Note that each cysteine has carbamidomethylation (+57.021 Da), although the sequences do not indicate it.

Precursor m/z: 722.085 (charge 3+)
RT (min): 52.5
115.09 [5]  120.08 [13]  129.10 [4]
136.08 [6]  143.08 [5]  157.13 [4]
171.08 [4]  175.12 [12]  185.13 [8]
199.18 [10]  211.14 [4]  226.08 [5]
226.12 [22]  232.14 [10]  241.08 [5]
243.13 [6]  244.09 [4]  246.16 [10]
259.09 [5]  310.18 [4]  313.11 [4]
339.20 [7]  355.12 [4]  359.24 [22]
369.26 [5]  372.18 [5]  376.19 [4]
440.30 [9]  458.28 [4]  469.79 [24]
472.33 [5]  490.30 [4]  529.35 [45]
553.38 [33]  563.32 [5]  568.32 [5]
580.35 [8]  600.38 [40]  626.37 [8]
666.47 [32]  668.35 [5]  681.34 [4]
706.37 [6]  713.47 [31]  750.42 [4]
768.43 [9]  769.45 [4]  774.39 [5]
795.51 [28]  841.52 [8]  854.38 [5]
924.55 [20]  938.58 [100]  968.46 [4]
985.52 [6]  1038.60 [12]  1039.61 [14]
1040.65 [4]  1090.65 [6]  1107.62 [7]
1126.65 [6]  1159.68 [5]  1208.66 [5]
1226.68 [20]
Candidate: RVLALLEENSTPQLAGILAR - high
Modifications: none
Matched intensity: 77%
Source protein: Polyamine deacetylase HDAC10 (HDAC10, Q969S8)
Protein positions: 604-623
Organism: Homo sapiens
Precursor neutral mass: 2163.233 Da
Marked peaks: 175.12 [y1] | 246.16 [y2] | 359.24 [y3] | 472.33 [y4] | 529.35 [y5] | 600.38 [y6] | 713.47 [y7] | 841.52 [y8] | 938.58 [y9] | 469.79 [y9^2] | 1126.65 [y11] | 369.26 [b3] | 440.30 [b4] | 553.38 [b5] | 666.47 [b6] | 795.51 [b7] | 924.55 [b8] | 1038.60 [b9] | 563.32 [b10^2] | 1226.68 [b11] | 120.08 [b2-17^2] | 1107.62 [b10-18] | 1208.66 [b11-18] | 157.13 [internal LA-28] | 185.13 [internal LA] | 226.08 [internal EN-18] | 226.12 [internal PQ] | 241.08 [internal EE-18] | 243.13 [internal LE] | 244.09 [internal EN] | 259.09 [internal EE] | 339.20 [internal PQL] | 580.35 [internal PQLAGI]

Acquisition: Sample species: Homo sapiens. Tandem mass spectra were obtained by HCD.